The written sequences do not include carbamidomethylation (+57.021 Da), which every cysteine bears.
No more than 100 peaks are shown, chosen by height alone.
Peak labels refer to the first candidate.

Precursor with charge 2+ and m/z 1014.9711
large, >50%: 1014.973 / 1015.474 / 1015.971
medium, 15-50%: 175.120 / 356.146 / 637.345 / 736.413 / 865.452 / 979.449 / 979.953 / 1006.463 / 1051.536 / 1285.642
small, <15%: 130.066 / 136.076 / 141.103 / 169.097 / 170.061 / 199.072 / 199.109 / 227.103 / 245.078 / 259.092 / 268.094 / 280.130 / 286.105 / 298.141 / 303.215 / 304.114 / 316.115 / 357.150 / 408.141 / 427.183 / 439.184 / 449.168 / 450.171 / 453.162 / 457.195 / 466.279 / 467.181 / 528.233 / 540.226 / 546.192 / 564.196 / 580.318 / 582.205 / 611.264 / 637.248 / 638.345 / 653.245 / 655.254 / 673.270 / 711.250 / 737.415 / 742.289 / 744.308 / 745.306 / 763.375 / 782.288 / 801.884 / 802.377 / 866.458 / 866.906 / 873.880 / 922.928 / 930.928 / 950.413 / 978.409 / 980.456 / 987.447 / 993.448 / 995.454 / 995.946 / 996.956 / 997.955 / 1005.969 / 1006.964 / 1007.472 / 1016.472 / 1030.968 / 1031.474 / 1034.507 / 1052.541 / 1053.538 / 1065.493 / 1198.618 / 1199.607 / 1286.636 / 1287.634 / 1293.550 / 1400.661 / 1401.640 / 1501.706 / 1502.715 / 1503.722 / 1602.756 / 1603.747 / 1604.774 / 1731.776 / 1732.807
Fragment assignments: y1 175.12 | y2 303.22 | y3 466.28 | y4 580.32 | y5 637.35 | y6 736.41 | y7 865.45 | y8 1051.54 | y9 1198.62 | y10 1285.64 | y11 1400.66 | y12 1501.71 | y13 1602.76 | y13++ 801.88 | y15++ 930.93 | y16++ 979.45 | b2 169.10 | b3 298.14 | b4 427.18 | b5 528.23 | b7 744.31 | b9 978.41 | y8-NH3 1034.51 | b3-H2O 280.13 | b6-H2O 611.26 | a2 141.10 | a9 950.41 | prec-H2O++ 1005.97 | prec-NH3++ 1006.46 | prec++ 1014.97 | int. PE-CO 199.11 | int. PE 227.10 | int. EE 259.09 | int. TDS-H2O 286.11 | int. TDS 304.11 | int. PEE 356.15 | int. PEET 457.20 | int. PEETTD 673.27 | imm Y 136.08 | int. PEE 13C 357.15 | y5 13C 638.35 | y6 13C 737.42 | b7 13C 745.31 | y7 13C 866.46 | y16++ 13C 979.95 | y16++ 13C2 980.46 | prec-NH3++ 13C 1006.96 | prec-NH3++ 13C2 1007.47 | prec++ 13C 1015.47 | prec++ 13C2 1015.97 | prec++ 13C3 1016.47 | y8 13C 1052.54 | y8 13C2 1053.54 | y10 13C 1286.64 | y10 13C2 1287.63 | y12 13C 1502.72 | y12 13C2 1503.72 | y13 13C 1603.75
ID: APEETTDSFWEVGNYKR (99%)
PTMs: none
Chemical formula: C90H129N23O31
Monoisotopic mass: 2027.9225 Da
Mass error: +2.5 ppm
Bonds covered: 16 of 16
Protein: Protein kinase C and casein kinase substrate in neurons protein 1 (PACSIN1, Q9BY11)
Location: 11-27
Species: Homo sapiens
Residues the ladder does not order: none

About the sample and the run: This sample is of Homo sapiens origin. The peptide ions were fragmented by HCD.